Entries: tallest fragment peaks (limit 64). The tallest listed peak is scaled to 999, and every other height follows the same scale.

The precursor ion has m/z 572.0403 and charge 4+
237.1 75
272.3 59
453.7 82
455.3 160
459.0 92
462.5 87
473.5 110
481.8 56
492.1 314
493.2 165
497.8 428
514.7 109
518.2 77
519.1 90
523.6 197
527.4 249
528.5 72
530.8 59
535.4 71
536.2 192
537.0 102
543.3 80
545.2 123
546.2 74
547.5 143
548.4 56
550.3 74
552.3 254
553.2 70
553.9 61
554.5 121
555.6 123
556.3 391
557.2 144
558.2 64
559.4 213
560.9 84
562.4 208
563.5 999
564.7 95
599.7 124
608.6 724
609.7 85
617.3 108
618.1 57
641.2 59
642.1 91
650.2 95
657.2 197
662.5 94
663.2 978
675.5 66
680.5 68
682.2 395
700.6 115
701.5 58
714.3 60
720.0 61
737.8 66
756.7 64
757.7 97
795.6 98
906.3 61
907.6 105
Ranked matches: {"WLHNEDQM[+15.9949]AVEKLSDGIRK": 0.99}
Molecular formula: C98H157N29O32S
Error: +2.2 ppm
Explained intensity: 40%
Backbone bonds with an ion: 10 of 18
Measured neutral mass: 2284.132 Da
Order taken from the database: L2-H3, N4-E5, A9-V10, K12-L13, S14-D15, G16-K19
Identified fragments: y17+++ or b5-NH3 = 663.2; y11++ = 608.6; y13+++ = 497.8; y12++ = 682.2; b9-H2O++ = 562.4; y9++ = 523.6; y14+++ or b8++ = 536.2; y4-H2O or y12+++ = 455.3; y18+++ = 700.6; y4 = 473.5; y16+++ = 617.3; y8++ = 459.0; b7++ = 462.5; b5 = 680.5; y6 = 675.5; b7-NH3 = 906.3; a2 = 272.3

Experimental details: Sampled organism(s): Mus musculus. Conditions of this sample: run type: fraction series; material: bone marrow-derived macrophage conditioned medium; medium: serum-free medium; time: 24 hours culture; extract: SDS-PAGE gel slices, in-gel trypsin digest. Proteins were proteolysed with trypsin. Instrument of acquisition: LTQ Orbitrap. The fragment scans are low resolution (about ±0.5 m/z).